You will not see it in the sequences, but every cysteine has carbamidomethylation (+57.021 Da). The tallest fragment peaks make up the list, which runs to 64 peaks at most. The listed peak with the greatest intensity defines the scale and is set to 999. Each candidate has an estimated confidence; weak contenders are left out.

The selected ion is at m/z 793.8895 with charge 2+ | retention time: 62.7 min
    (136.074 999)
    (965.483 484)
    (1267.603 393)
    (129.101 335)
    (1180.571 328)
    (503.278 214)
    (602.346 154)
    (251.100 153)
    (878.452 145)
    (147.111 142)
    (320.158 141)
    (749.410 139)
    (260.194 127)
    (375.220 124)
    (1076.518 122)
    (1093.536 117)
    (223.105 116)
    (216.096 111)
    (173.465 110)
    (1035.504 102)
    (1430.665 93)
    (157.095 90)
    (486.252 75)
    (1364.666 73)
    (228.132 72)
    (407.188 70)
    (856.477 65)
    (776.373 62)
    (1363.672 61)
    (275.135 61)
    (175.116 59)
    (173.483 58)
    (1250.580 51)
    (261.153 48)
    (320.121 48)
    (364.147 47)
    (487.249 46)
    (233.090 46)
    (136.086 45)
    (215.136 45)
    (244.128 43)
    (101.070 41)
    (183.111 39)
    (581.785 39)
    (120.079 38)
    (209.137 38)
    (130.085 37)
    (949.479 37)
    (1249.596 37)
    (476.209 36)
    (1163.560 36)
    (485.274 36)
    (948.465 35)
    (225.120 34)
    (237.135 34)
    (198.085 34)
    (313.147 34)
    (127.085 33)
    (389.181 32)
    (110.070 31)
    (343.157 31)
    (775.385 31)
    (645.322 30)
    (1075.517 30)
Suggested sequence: GVYSSQSEFVQDLK (secure)
Modifications: none | Calculated mass: 1585.7624 Da | Error: +1.3 ppm | Cleavages seen: 12 of 13 | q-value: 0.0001 | Species: Labeo rohita
Peak labels:
ion	m/z
Y immonium	136.074
y8	965.483
y11	1267.603
a2	129.101
y10	1180.571
y4	503.278
y5	602.346
internal YS	251.100
y7	878.452
y1	147.111
b3	320.158
y6	749.410
y2	260.194
y3	375.220
y9-17	1076.518
y9	1093.536
internal YS-28	223.105
internal SQ	216.096
y12	1430.665
b2	157.095
y4-17	486.252
internal VQ	228.132
b4	407.188
y11-17	1250.580
internal SEF	364.147
internal YS-18	233.090
Q immonium	101.070
y10-18^2	581.785
F immonium	120.079
y1-17	130.085
y11-18	1249.596
b5-18	476.209
y8-17	948.465
internal SQ-18	198.085
b4-18	389.181
internal VQD	343.157

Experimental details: Sample species: Labeo rohita. Proteins were digested with trypsin. Peptides were fragmented with HCD and the spectra were recorded on Orbitrap Fusion.